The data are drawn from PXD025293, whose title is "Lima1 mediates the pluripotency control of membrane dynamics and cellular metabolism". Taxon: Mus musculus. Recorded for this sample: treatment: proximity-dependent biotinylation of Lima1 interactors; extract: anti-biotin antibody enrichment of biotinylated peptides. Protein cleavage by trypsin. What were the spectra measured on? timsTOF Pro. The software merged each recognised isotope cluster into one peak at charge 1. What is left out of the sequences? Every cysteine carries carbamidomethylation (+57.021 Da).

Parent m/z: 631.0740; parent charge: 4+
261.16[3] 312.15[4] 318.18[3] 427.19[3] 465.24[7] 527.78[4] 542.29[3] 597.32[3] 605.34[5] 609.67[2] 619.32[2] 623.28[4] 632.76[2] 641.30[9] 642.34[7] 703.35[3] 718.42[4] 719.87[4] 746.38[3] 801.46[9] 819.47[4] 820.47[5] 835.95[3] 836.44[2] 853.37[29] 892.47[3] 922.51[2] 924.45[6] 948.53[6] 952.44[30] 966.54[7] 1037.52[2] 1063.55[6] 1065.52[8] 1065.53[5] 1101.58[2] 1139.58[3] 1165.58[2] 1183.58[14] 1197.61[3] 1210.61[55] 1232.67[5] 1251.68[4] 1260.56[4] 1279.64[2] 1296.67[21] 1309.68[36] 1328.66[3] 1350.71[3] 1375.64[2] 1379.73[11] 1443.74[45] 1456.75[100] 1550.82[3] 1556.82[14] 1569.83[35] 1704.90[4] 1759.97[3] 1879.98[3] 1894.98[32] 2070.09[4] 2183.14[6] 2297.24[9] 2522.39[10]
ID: M(ox)YKTTPDVIFVFGFRTHFGGGK (almost certain, 99%)
Formula: C119H173N29O30S
Calculated mass: 2520.2624 Da
Error: +1.8 ppm
Explained intensity: 54%
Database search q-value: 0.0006
Protein: Small ribosomal subunit protein eS24 (Rps24, P62849)
Protein positions: 47-68
Taxon: Mus musculus
Interpreted peaks: 261.16 is y_3, 318.18 is y_4, 465.24 is y_5, 703.35 is y_7, 1063.55 is y_10, 1210.61 is y_11, 1309.68 is y_12, 1456.75 is y_13, 1569.83 is y_14, 892.47 is y_16²⁺, 641.30 is b_5, 853.37 is b_7, 427.19 is b_7²⁺, 952.44 is b_8, 1065.53 is b_9, 719.87 is y_13-H2O²⁺, 623.28 is b_5-H2O, 312.15 is b_5-H2O²⁺, 924.45 is a_8, 542.29 is int. FRTH